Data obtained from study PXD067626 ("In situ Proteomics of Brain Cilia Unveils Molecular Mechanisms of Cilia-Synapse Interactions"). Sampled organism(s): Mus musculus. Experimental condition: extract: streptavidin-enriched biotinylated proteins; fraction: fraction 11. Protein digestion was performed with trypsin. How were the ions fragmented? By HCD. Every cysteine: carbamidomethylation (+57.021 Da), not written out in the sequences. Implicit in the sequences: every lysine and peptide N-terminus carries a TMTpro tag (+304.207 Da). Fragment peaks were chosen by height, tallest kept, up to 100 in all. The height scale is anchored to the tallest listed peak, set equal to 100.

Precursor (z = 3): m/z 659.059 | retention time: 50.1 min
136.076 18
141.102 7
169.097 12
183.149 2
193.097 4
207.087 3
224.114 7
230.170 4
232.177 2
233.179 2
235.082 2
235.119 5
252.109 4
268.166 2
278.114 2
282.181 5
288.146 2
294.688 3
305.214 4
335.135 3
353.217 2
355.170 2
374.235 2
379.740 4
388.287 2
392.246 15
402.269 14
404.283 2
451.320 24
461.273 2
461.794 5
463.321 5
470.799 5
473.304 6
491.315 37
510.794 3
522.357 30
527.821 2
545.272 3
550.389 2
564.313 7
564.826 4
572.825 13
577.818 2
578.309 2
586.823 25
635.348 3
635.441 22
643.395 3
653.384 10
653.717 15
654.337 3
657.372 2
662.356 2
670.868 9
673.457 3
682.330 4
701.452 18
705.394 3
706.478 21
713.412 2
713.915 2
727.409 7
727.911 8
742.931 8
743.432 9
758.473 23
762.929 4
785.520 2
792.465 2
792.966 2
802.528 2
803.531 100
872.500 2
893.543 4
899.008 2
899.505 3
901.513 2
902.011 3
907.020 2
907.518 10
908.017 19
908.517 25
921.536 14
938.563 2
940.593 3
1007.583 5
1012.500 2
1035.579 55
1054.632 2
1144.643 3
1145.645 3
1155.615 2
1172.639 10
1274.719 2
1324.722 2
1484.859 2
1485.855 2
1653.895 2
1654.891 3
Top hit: SVPIGYNHPALAK
Reliability: very strong
PTMs: only the fixed ones | Monoisotopic mass: 1974.1548 Da | Explained intensity: 79% | Protein match: 4-aminobutyrate aminotransferase, mitochondrial (Abat, P61922) | Organism: Mus musculus
Fragment matches: Imm-Y (136.076) | internal PA-28 (141.102) | internal PA (169.097) | internal NH-28 (224.114) | internal HP (235.119) | internal NH (252.109) | internal PIG (268.166) | internal YN (278.114) | internal PAL (282.181) | whole tag (305.214) | internal GYN (335.135) | internal PALA (353.217) | b1 (392.246) | y5(2+) (402.269) | y1 (451.320) | a2 (463.321) | y6(2+) (470.799) | b2-18 (473.304) | b2 (491.315) | y2 (522.357) | y7(2+) (527.821) | internal PIGYN (545.272) | b8-18(2+) (577.818) | b8-17(2+) (578.309) | b8(2+) (586.823) | b9(2+) (635.348) | y3 (635.441) | precursor-17(3+) (653.384) | precursor-17(3+) M+1 (653.717) | b10-17(2+) (662.356) | b10(2+) (670.868) | a4 (673.457) | internal PIGYNH (682.330) | b4 (701.452) | y4 (706.478) | b11(2+) (727.409) | b11(2+) M+1 (727.911) | y11(2+) (742.931) | y11(2+) M+1 (743.432) | b5 (758.473) | b12(2+) (762.929) | y12(2+) (792.465) | y12(2+) M+1 (792.966) | y5 (803.531) | a6 (893.543) | b6 (921.536) | y6 (940.593) | a7 (1007.583) | b7 (1035.579) | y7 (1054.632) | a8 (1144.643) | a8 M+1 (1145.645) | b8-17 (1155.615) | b8 (1172.639) | y9 (1274.719) | y11 (1484.859) | y11 M+1 (1485.855)